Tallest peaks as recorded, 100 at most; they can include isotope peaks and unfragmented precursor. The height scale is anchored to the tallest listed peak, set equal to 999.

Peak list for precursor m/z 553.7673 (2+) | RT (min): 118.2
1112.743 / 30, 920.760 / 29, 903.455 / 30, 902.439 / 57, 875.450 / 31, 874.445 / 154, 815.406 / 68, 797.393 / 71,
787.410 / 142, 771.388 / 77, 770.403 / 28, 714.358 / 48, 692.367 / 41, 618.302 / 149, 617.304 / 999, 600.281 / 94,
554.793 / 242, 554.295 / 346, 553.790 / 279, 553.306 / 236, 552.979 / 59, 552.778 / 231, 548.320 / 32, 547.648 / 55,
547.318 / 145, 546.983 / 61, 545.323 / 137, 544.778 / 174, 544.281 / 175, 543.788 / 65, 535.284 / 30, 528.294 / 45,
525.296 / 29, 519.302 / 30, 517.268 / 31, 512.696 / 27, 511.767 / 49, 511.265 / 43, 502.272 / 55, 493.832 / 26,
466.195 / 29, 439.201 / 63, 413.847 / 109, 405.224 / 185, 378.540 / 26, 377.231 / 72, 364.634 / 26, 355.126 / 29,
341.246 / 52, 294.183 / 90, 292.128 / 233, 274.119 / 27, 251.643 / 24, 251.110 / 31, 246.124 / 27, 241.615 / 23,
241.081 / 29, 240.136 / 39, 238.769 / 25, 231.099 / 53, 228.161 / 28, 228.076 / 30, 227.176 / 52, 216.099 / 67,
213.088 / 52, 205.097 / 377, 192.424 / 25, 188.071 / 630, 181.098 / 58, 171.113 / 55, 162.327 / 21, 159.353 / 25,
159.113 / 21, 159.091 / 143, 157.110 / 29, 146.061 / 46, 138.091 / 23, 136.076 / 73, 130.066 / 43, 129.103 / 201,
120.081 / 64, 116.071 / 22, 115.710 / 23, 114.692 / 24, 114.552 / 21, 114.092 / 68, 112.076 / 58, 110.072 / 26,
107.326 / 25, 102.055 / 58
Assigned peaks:
205.097 y(1) +W
292.128 y(2) +S
405.224 b(3) +RTF
502.272 b(4) +P
251.643 b(4)²⁺
617.304 b(5) +D
714.358 b(6) +P
815.406 b(7) +T
902.439 b(8) +S
274.119 y(2)-H2O
600.281 b(5)-NH3
797.393 b(7)-H2O
377.231 a(3)
787.410 a(7)
874.445 a(8)
120.081 immonium F
159.091 immonium W
618.302 b(5) M+1
875.450 a(8) M+1
Call: RTFPDPTSW (confidence 0.99)
PTMs: none
Molecular formula: C51H71N13O15
Theoretical neutral mass: 1105.5193 Da
Precursor mass error: +0.7 ppm
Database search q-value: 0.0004
Measured neutral mass: 1105.520 Da
Residues the ladder does not order: R1-F3

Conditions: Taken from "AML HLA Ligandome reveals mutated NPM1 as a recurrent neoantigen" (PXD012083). Material from Homo sapiens was analysed. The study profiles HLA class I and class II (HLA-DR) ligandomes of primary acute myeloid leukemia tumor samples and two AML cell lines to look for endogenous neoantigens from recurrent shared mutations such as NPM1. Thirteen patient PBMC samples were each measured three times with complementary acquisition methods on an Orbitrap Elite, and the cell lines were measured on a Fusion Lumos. Cell lysis, HLA class I capture with W6/32 or HLA-DR capture with L243 on Protein A Sepharose, acetic acid elution, MWCO filtration, C18 StageTip desalting; nanoLC-MS/MS on in-house C18 columns, Orbitrap Elite (patients) or Fusion Lumos (cell lines). Recorded for this sample: material: peripheral blood mononuclear cells; clinical group: acute myeloid leukemia; extract: HLA-bound peptides (immunoprecipitation). Sample preparation did not include digestion with a protease. Acquired with HCD fragmentation.